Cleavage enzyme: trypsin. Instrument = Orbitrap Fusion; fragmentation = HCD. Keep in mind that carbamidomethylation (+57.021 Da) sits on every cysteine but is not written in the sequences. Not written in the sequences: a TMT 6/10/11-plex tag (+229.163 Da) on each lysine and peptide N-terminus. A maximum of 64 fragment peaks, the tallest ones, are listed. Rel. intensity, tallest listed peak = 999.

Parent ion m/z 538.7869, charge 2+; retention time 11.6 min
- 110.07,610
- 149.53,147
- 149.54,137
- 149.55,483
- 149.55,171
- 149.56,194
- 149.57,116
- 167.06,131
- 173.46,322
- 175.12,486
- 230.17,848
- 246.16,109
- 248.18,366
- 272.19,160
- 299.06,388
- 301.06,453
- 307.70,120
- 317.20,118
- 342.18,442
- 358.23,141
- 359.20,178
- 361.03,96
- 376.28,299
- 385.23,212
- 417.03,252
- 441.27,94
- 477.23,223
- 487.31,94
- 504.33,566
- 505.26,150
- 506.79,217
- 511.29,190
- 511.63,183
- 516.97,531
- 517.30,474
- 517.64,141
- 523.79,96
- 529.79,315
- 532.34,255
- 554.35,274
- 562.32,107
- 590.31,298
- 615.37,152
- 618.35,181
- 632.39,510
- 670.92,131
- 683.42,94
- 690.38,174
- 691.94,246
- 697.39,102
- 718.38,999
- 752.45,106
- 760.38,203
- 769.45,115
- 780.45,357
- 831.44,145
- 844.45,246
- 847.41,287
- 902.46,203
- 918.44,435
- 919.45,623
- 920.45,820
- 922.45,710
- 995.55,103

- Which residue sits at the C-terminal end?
  Arginine, written R.

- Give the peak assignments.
  175.12	y1+
359.20	y3+
760.38	y6+
317.20	b1+
477.23	b2+
590.31	b3+
718.38	b4+
902.46	b6+
342.18	y3-NH3+
562.32	a3+
690.38	a4+
529.79	parent-H2O++
230.17	intact tag

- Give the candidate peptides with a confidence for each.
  {"SCLQPSR": "90%"}

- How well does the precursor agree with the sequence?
  Error in ppm: -5.1 (calculated m/z 538.7896).

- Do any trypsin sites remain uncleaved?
  No.

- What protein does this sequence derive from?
  Anthrax toxin receptor-like (ANTXRL, A6NF34), residues 575 to 581.